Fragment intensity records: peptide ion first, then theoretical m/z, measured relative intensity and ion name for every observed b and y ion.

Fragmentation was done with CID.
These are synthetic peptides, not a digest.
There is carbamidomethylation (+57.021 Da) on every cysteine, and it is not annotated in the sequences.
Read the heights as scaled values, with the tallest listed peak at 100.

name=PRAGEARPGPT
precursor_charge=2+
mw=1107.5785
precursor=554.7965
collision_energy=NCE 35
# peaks
217.118/49.0 "y2", 254.161/70.8 "b2", 256.135/17.7 "b5^2+", 274.140/14.6 "y3", 291.653/1.0 "b6^2+", 299.669/1.0 "y6^2+", 325.198/11.5 "b3", 369.704/26.0 "b7^2+", 371.193/91.7 "y4", 392.701/4.2 "y8^2+",
418.230/22.9 "b8^2+", 428.220/2.1 "y9^2+", 446.741/28.1 "b9^2+", 495.267/91.7 "b10^2+", 506.270/16.7 "y10^2+", 511.262/15.6 "b5", 527.294/13.5 "y5", 582.299/3.1 "b6", 598.331/4.2 "y6", 727.373/2.1 "y7",
738.401/66.7 "b7", 784.395/1.0 "y8", 835.453/2.1 "b8", 855.432/100.0 "y9", 892.475/10.4 "b9", 989.528/2.1 "b10"

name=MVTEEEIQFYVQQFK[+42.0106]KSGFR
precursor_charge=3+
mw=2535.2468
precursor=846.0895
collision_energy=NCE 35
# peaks
332.164/2.0 "b3", 379.209/1.0 "y3", 461.206/2.0 "b4", 466.241/2.0 "y4", 520.288/2.0 "y8^2+", 584.317/3.0 "y9^2+", 590.249/2.0 "b5", 594.336/2.0 "y5", 633.851/3.0 "y10^2+", 715.383/9.0 "y11^2+",
719.292/2.0 "b6", 788.917/15.0 "y12^2+", 832.376/3.0 "b7", 852.946/8.0 "y13^2+", 909.489/24.0 "y14^2+", 911.510/2.0 "y7", 960.434/1.0 "b8", 974.010/18.0 "y15^2+", 1038.531/64.0 "y16^2+", 1039.568/15.0 "y8",
1103.052/40.0 "y17^2+", 1107.503/1.0 "b9", 1153.576/100.0 "y18^2+", 1167.627/1.0 "y9", 1203.110/17.0 "y19^2+"

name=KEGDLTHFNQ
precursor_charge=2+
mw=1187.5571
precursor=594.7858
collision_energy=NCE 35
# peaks
258.145/6.9 "b2", 261.119/17.2 "y2", 391.196/13.8 "b7^2+", 408.188/17.2 "y3", 430.193/20.7 "b4", 464.730/13.8 "b8^2+", 466.217/5.2 "y8^2+", 521.751/100.0 "b9^2+", 530.738/27.6 "y9^2+", 543.277/19.0 "b5",
545.247/36.2 "y4", 644.325/20.7 "b6", 646.294/19.0 "y5", 759.378/31.0 "y6", 781.384/50.0 "b7", 874.405/3.4 "y7", 928.452/60.4 "b8", 931.427/34.5 "y8", 1042.495/48.3 "b9", 1060.469/43.1 "y9"

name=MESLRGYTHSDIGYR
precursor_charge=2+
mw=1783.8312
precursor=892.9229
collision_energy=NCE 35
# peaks
395.204/3.0 "y3", 474.730/2.0 "y8^2+", 508.288/92.0 "y4", 538.253/1.0 "b9^2+", 617.308/8.0 "b5", 623.315/3.0 "y5", 639.283/7.0 "b11^2+", 662.823/2.0 "y11^2+", 674.329/1.0 "b6", 695.825/2.0 "b12^2+",
710.347/5.0 "y6", 719.365/5.0 "y12^2+", 724.335/7.0 "b13^2+", 762.881/48.0 "y13^2+", 805.867/3.0 "b14^2+", 827.403/2.0 "y14^2+", 837.392/4.0 "b7", 847.406/8.0 "y7", 938.440/3.0 "b8", 948.453/5.0 "y8",
1075.499/5.0 "b9", 1111.517/4.0 "y9", 1162.531/2.0 "b10", 1168.538/19.0 "y10", 1277.558/100.0 "b11", 1390.642/3.0 "b12", 1610.727/6.0 "b14"

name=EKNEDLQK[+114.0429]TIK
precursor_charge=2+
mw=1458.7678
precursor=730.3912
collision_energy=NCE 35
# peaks
258.145/5.0 "b2", 260.197/9.0 "y2", 361.245/27.0 "y3", 372.188/9.0 "b3", 480.280/2.0 "y7^2+", 501.230/9.0 "b4", 544.801/4.0 "y8^2+", 550.273/3.0 "b8^2+", 600.796/8.0 "b9^2+", 601.822/22.0 "y9^2+",
603.382/54.0 "y4", 616.257/38.0 "b5", 657.338/25.0 "b10^2+", 665.870/52.0 "y10^2+", 844.525/100.0 "y6", 857.400/10.0 "b7", 959.552/74.0 "y7", 1088.595/41.0 "y8", 1099.538/15.0 "b8", 1200.585/9.0 "b9",
1202.638/87.0 "y9", 1313.670/20.0 "b10"

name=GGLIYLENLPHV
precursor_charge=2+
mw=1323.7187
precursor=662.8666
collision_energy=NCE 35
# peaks
228.134/8.5 "b3", 255.145/23.4 "y2", 341.218/14.9 "b4", 352.198/66.0 "y3", 465.282/36.2 "y4", 492.761/6.4 "y8^2+", 504.282/29.8 "b5", 549.303/53.2 "y9^2+", 579.325/23.4 "y5", 604.327/100.0 "b11^2+",
605.845/53.2 "y10^2+", 617.366/44.7 "b6", 634.356/63.8 "y11^2+", 708.367/38.3 "y6", 746.408/17.0 "b7", 821.452/27.7 "y7", 860.451/19.2 "b8", 973.535/40.4 "b9", 984.515/53.2 "y8", 1097.599/12.8 "y9",
1207.647/2.1 "b11"

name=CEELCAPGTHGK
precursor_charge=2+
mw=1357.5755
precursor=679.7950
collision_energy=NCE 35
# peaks
204.134/2.0 "y2", 290.081/17.0 "b2", 341.193/7.0 "y3", 414.195/1.0 "y8^2+", 419.123/42.0 "b3", 442.241/2.0 "y4", 470.737/2.0 "y9^2+", 499.262/5.0 "y5", 532.207/26.0 "b4", 535.258/5.0 "y10^2+",
578.232/10.0 "b10^2+", 596.315/100.0 "y6", 599.780/2.0 "y11^2+", 606.742/3.0 "b11^2+", 667.352/44.0 "y7", 692.238/3.0 "b5", 763.275/23.0 "b6", 827.383/71.0 "y8", 917.349/3.0 "b8", 940.467/41.0 "y9",
1018.397/6.0 "b9", 1069.510/29.0 "y10", 1155.456/13.0 "b10", 1198.552/1.0 "y11", 1212.477/4.0 "b11"

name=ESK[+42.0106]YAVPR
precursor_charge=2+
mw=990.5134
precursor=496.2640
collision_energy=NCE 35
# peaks
175.119/3.0 "y1", 272.172/100.0 "y2", 371.240/25.0 "y3", 387.187/5.0 "b3", 388.227/7.0 "y6^2+", 409.208/2.0 "b7^2+", 431.743/5.0 "y7^2+", 442.277/19.0 "y4", 550.251/2.0 "b4", 605.341/19.0 "y5",
621.288/4.0 "b5", 720.356/11.0 "b6", 775.446/1.0 "y6", 862.478/6.0 "y7"

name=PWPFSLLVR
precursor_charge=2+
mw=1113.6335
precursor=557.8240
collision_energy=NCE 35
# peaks
284.139/39.0 "b2", 416.258/4.0 "y7^2+", 509.298/3.0 "y8^2+", 734.456/2.0 "y6", 831.509/100.0 "y7"

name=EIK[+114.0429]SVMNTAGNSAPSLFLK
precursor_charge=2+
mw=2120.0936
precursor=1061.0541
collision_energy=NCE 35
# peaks
407.265/11.0 "y3", 485.272/13.0 "b3", 517.287/1.0 "y10^2+", 520.349/5.0 "y4", 544.774/1.0 "b9^2+", 572.304/3.0 "b4", 603.330/1.0 "y12^2+", 607.381/6.0 "y5", 630.306/1.0 "b11^2+", 660.351/2.0 "y13^2+",
671.372/5.0 "b5", 673.822/4.0 "b12^2+", 704.434/100.0 "y6", 709.341/2.0 "b13^2+", 725.872/2.0 "y14^2+", 757.867/5.0 "b14^2+", 775.471/29.0 "y7", 801.383/5.0 "b15^2+", 802.413/7.0 "b6", 818.922/2.0 "y16^2+",
857.925/2.0 "b16^2+", 862.503/24.0 "y8", 916.456/6.0 "b7", 931.459/10.0 "b17^2+", 939.991/32.0 "y17^2+", 976.546/17.0 "y9", 988.001/7.0 "b18^2+", 996.533/18.0 "y18^2+", 1017.503/29.0 "b8", 1033.568/47.0 "y10",
1088.541/7.0 "b9", 1104.605/35.0 "y11", 1145.562/5.0 "b10", 1205.652/29.0 "y12", 1259.605/8.0 "b11", 1319.695/36.0 "y13", 1346.637/6.0 "b12", 1417.674/27.0 "b13", 1450.736/48.0 "y14", 1514.727/2.0 "b14",
1549.804/12.0 "y15", 1601.759/2.0 "b15", 1636.836/30.0 "y16", 1714.843/9.0 "b16", 1861.911/5.0 "b17", 1878.974/2.0 "y17", 1974.995/2.0 "b18"

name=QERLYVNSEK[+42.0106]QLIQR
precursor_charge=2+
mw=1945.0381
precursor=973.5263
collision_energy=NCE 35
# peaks
303.178/7.0 "y2", 414.210/7.0 "b3", 416.262/8.0 "y3", 478.780/1.0 "y7^2+", 529.346/14.0 "y4", 560.275/1.0 "b9^2+", 628.852/8.0 "y10^2+", 645.328/3.0 "b10^2+", 657.404/11.0 "y5", 690.357/15.0 "b5",
709.357/4.0 "b11^2+", 710.383/2.0 "y11^2+", 765.899/3.0 "b12^2+", 766.925/3.0 "y12^2+", 789.425/17.0 "b6", 827.510/78.0 "y6", 844.976/100.0 "y13^2+", 886.471/10.0 "b14^2+", 903.468/8.0 "b7", 909.497/37.0 "y14^2+",
956.552/97.0 "y7", 990.500/6.0 "b8", 1043.584/20.0 "y8", 1119.543/36.0 "b9", 1157.627/54.0 "y9", 1256.696/36.0 "y10", 1289.648/6.0 "b10", 1417.707/4.0 "b11", 1419.759/24.0 "y11", 1530.791/7.0 "b12",
1532.843/36.0 "y12", 1643.875/17.0 "b13", 1771.934/21.0 "b14"

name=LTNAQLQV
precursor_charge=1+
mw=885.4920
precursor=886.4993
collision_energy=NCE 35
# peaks
329.182/2.0 "b3", 359.229/2.0 "y3", 400.219/6.0 "b4", 487.287/11.0 "y4", 528.278/32.0 "b5", 558.325/7.0 "y5", 641.362/100.0 "b6", 672.367/20.0 "y6", 769.420/99.0 "b7", 773.415/2.0 "y7"

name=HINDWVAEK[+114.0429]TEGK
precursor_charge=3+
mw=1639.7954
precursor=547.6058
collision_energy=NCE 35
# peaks
204.134/18.0 "y2", 251.150/6.0 "b2", 333.177/37.0 "y3", 338.685/8.0 "y5^2+", 365.193/2.0 "b3", 383.188/24.0 "b6^2+", 403.206/7.0 "y6^2+", 418.706/12.0 "b7^2+", 434.225/31.0 "y4", 438.725/98.0 "y7^2+",
480.220/29.0 "b4", 483.227/3.0 "b8^2+", 488.259/18.0 "y8^2+", 581.299/23.0 "y9^2+", 604.296/8.0 "b9^2+", 638.812/8.0 "y10^2+", 654.820/7.0 "b10^2+", 666.299/92.0 "b5", 676.362/33.0 "y5", 695.833/12.0 "y11^2+",
719.341/12.0 "b11^2+", 747.852/11.0 "b12^2+", 752.376/9.0 "y12^2+", 765.368/90.0 "b6", 805.405/40.0 "y6", 836.405/20.0 "b7", 876.442/100.0 "y7", 965.448/13.0 "b8", 975.511/4.0 "y8"

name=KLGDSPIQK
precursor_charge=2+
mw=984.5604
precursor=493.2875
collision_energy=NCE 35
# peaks
147.113/4.0 "y1", 242.186/9.0 "b2", 243.158/1.0 "y4^2+", 275.171/7.0 "y2", 299.208/3.0 "b3", 356.205/2.0 "b7^2+", 388.255/2.0 "y3", 414.235/45.0 "b4", 420.235/2.0 "b8^2+", 429.240/2.0 "y8^2+",
485.308/37.0 "y4", 501.267/4.0 "b5", 572.340/76.0 "y5", 598.320/6.0 "b6", 687.367/6.0 "y6", 711.404/34.0 "b7", 744.389/100.0 "y7", 839.462/32.0 "b8", 857.473/98.0 "y8"